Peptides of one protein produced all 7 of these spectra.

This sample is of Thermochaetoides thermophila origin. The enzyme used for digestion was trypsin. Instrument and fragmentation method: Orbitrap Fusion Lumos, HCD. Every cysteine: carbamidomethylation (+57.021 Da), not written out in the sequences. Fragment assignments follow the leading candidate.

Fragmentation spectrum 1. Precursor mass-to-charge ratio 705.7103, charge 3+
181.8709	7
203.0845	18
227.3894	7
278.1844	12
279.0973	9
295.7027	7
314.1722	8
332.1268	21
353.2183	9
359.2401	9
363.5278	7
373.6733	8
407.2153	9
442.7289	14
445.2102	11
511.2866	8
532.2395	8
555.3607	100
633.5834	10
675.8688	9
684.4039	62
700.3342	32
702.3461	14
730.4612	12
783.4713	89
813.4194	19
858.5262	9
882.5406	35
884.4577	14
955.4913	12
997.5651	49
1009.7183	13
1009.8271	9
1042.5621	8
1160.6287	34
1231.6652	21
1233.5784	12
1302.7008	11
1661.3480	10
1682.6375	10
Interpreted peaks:
359.2401: y3
555.3607: y5
278.1844: y5 2+
684.4039: y6
783.4713: y7
882.5406: y8
997.5651: y9
1160.6287: y10
1231.6652: y11
1302.7008: y12
203.0845: b2
332.1268: b3
445.2102: b4
532.2395: b5
700.3342: b7
813.4194: b8
884.4577: b9
955.4913: b10
1233.5784: b12
279.0973: int YD
314.1722: int AEI
353.2183: int PALA
Ranking:
* MAEISPALAAYDVVEPVALR 0.99

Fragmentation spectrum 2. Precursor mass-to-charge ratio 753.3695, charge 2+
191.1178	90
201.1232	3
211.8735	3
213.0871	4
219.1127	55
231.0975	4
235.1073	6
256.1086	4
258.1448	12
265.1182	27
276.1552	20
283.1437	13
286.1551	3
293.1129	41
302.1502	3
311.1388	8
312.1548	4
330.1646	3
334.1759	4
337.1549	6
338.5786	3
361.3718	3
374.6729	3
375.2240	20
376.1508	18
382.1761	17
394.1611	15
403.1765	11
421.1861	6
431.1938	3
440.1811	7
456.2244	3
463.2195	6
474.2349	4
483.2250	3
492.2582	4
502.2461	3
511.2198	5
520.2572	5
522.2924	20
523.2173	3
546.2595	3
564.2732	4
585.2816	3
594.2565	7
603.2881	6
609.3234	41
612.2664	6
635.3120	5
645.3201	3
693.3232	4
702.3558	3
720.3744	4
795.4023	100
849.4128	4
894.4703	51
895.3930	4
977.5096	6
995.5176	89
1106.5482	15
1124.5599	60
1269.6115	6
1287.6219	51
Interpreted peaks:
276.1552: y2
375.2240: y3
522.2924: y4
609.3234: y5
795.4023: y6
894.4703: y7
995.5176: y8
1124.5599: y9
1287.6219: y10
219.1127: b2
382.1761: b3
511.2198: b4
612.2664: b5
258.1448: y2-H2O
977.5096: y8-H2O
1106.5482: y9-H2O
1269.6115: y10-H2O
635.3120: y10-H2O 2+
594.2565: b5-H2O
693.3232: b6-H2O
191.1178: a2
483.2250: a4
201.1232: int TV
213.0871: int ET-H2O
231.0975: int ET
235.1073: int SF
265.1182: int YE-CO
283.1437: int FY-CO
286.1551: int VW
293.1129: int YE
311.1388: int FY
312.1548: int ETV-H2O
330.1646: int ETV
334.1759: int SFV
376.1508: int YET-H2O
394.1611: int YET
403.1765: int WSF-H2O
421.1861: int WSF
440.1811: int FYE
463.2195: int SFVE
474.2349: int TVWS
520.2572: int VWSF
Ranking:
* AFYETVWSFVEK 0.99

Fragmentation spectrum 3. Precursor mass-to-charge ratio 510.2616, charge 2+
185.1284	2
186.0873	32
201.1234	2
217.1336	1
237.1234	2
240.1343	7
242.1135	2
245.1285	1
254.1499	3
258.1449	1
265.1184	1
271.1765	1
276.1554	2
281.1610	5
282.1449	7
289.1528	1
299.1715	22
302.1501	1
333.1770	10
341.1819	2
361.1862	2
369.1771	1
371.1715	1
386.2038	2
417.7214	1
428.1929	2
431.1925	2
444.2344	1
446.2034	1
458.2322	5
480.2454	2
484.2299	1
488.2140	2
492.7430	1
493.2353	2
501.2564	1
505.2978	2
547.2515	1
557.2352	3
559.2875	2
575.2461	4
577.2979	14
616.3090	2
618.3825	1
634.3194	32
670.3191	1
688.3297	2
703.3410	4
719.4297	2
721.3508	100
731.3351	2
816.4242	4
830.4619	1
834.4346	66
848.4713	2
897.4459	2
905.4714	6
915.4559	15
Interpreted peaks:
276.1554: y2
333.1770: y3
480.2454: y4
577.2979: y5
289.1528: y5 2+
634.3194: y6
721.3508: y7
834.4346: y8
417.7214: y8 2+
905.4714: y9
186.0873: b2
299.1715: b3
386.2038: b4
258.1449: y2-H2O
559.2875: y5-H2O
616.3090: y6-H2O
703.3410: y7-H2O
816.4242: y8-H2O
444.2344: y9-H2O 2+
281.1610: b3-H2O
282.1449: b3-NH3
369.1771: b4-NH3
670.3191: b7-NH3
271.1765: a3
501.2564: parent-H2O 2+
185.1284: int AL
201.1234: int LS
217.1336: int PF-CO
242.1135: int SGP
245.1285: int PF
302.1501: int GPF
431.1925: int PFGE
Ranking:
* NALSGPFGEK 0.99
Looks chimeric with: GLETISATVK [z=2] - y5 505.2978, y6 618.3825, y7 719.4297, y8 848.4713

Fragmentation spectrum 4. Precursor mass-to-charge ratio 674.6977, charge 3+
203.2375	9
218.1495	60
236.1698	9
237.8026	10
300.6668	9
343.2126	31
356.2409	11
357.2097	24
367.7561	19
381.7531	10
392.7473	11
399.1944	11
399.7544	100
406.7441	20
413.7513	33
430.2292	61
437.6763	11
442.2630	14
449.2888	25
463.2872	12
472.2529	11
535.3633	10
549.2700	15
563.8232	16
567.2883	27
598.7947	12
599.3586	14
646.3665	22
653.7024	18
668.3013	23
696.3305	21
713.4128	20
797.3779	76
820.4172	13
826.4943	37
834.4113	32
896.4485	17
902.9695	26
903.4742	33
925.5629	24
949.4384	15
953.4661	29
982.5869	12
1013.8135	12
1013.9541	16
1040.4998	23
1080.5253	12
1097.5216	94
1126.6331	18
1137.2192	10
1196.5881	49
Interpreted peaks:
218.1495: y2
430.2292: y4
567.2883: y5
696.3305: y6
797.3779: y7
399.1944: y7 2+
896.4485: y8
953.4661: y9
1040.4998: y10
1097.5216: y11
549.2700: y11 2+
1196.5881: y12
598.7947: y12 2+
356.2409: b3
300.6668: b5 2+
713.4128: b6
357.2097: b6 2+
826.4943: b7
413.7513: b7 2+
925.5629: b8
463.2872: b8 2+
982.5869: b9
1126.6331: b11
563.8232: b11 2+
902.9695: b17 2+
903.4742: b17 2+ M+1
Ranking:
* AKRPM(ox)IIVGSGVTEHPDAK 0.99

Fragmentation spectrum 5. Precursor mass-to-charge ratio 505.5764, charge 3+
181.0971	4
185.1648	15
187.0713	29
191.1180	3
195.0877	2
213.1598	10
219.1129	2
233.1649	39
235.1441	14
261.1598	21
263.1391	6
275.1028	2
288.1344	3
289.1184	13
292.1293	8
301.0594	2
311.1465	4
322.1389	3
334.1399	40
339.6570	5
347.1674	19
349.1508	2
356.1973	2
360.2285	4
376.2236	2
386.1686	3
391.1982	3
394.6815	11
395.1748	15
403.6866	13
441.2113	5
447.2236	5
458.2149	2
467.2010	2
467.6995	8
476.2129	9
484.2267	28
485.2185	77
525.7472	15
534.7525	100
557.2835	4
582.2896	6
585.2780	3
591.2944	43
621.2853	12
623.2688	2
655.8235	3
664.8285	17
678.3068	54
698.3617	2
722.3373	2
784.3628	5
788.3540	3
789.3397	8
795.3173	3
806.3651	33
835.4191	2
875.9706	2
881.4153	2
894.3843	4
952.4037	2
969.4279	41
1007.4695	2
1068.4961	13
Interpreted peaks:
347.1674: y3
484.2267: y4
621.2853: y5
311.1465: y5 2+
678.3068: y6
339.6570: y6 2+
806.3651: y7
403.6866: y7 2+
969.4279: y8
485.2185: y8 2+
1068.4961: y9
534.7525: y9 2+
591.2944: y10 2+
664.8285: y11 2+
187.0713: b2
334.1399: b3
447.2236: b4
467.2010: y4-NH3
788.3540: y7-H2O
789.3397: y7-NH3
394.6815: y7-H2O 2+
395.1748: y7-NH3 2+
952.4037: y8-NH3
476.2129: y8-H2O 2+
525.7472: y9-H2O 2+
582.2896: y10-H2O 2+
655.8235: y11-H2O 2+
185.1648: int IV-CO
191.1180: int AF-CO
195.0877: int GH
213.1598: int IV
219.1129: int AF
233.1649: int FI-CO
235.1441: int VY-CO
261.1598: int FI
263.1391: int VY
292.1293: int YQ
349.1508: int YQG
360.2285: int FIV
376.2236: int IVY
391.1982: int VYQ
Ranking:
* DAFIVYQGHHGDR 0.99

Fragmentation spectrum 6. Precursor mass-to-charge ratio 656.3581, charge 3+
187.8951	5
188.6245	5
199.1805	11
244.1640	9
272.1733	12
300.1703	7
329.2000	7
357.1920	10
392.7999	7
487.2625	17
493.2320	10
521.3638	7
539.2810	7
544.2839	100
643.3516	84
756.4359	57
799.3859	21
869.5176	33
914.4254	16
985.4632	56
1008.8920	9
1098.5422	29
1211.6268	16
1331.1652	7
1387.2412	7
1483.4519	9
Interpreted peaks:
272.1733: y2
487.2625: y4
544.2839: y5
643.3516: y6
756.4359: y7
869.5176: y8
300.1703: b2
357.1920: b3
914.4254: b8
985.4632: b9
1098.5422: b10
1211.6268: b11
329.2000: a3
Ranking:
* IWGIEEADAILLVGTNPR 0.99

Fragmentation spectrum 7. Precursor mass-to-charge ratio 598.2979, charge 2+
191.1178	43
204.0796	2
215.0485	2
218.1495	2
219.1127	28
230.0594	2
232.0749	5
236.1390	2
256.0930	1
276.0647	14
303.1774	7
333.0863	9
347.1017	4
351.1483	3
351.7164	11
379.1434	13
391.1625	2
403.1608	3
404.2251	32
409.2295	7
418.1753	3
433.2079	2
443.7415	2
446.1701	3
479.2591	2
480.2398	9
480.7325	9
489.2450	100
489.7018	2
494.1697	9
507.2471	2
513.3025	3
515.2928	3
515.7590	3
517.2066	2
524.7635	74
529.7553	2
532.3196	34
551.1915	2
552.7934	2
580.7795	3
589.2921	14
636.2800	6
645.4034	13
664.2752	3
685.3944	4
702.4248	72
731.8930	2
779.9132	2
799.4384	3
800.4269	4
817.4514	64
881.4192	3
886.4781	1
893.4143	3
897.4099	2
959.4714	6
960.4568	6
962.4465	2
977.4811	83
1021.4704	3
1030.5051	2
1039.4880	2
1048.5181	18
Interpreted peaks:
303.1774: y2
404.2251: y3
532.3196: y4
645.4034: y5
702.4248: y6
351.7164: y6 2+
817.4514: y7
409.2295: y7 2+
977.4811: y8
489.2450: y8 2+
1048.5181: y9
524.7635: y9 2+
219.1127: b2
379.1434: b3
494.1697: b4
551.1915: b5
664.2752: b6
893.4143: b8
1021.4704: b9
515.2928: y4-NH3
685.3944: y6-NH3
799.4384: y7-H2O
800.4269: y7-NH3
959.4714: y8-H2O
960.4568: y8-NH3
480.2398: y8-H2O 2+
480.7325: y8-NH3 2+
1030.5051: y9-H2O
515.7590: y9-H2O 2+
191.1178: a2
351.1483: a3
636.2800: a6
589.2921: parent-H2O 2+
204.0796: int AC-CO
232.0749: int AC
276.0647: int CD
333.0863: int CDG
347.1017: int ACD
446.1701: int CDGL
Ranking:
* FACDGLKTQR 0.99

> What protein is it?
NADH-ubiquinone oxidoreductase 78 kDa subunit, mitochondrial (CTHT_0005960, G0RYA1, Chaetomium thermophilum).

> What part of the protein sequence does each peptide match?
FACDGLKTQR (304-313), IWGIEEADAILLVGTNPR (406-423), NALSGPFGEK (469-478), AKRPMIIVGSGVTEHPDAK (482-500), AFYETVWSFVEK (501-512), DAFIVYQGHHGDR (573-585), MAEISPALAAYDVVEPVALR (656-675).

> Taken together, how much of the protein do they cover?
Residues covered: 102; residues in the protein: 750; coverage: 14%.